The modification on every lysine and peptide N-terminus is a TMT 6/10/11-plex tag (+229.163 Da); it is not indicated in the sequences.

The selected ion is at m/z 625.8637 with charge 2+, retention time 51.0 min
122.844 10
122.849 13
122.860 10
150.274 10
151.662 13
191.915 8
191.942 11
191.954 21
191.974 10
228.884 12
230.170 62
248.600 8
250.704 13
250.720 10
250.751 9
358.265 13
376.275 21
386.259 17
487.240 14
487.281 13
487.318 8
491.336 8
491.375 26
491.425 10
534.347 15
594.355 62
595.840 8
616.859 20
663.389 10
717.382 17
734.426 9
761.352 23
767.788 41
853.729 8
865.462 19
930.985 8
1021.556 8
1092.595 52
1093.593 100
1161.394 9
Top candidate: GVMAESAK
ID confidence: 99%
PTMs: only the fixed ones; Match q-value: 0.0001; Organism: Lacticaseibacillus rhamnosus
Fragment ions:
tag ion	230.170
y1	376.275
precursor-18^2	616.859
y6	865.462
b2	386.259
b5	717.382
y3	534.347
a2	358.265
y4	663.389
y5	734.426

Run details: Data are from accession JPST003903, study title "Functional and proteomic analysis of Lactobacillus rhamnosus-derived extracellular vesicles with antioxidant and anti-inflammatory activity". Organism of origin: Lacticaseibacillus rhamnosus. Experimental condition: strain: BS-Pro-8 (KCTC 15876BP); material: bacterial vesicles (extracellular vesicles and cell-derived vesicles, pooled); method: TMT 6-plex, nano-LC C18, Orbitrap Exploris 480; tmt channels: extracellular vesicles and cell-derived vesicles. Proteins were cut into peptides with trypsin. Fragmentation method: HCD.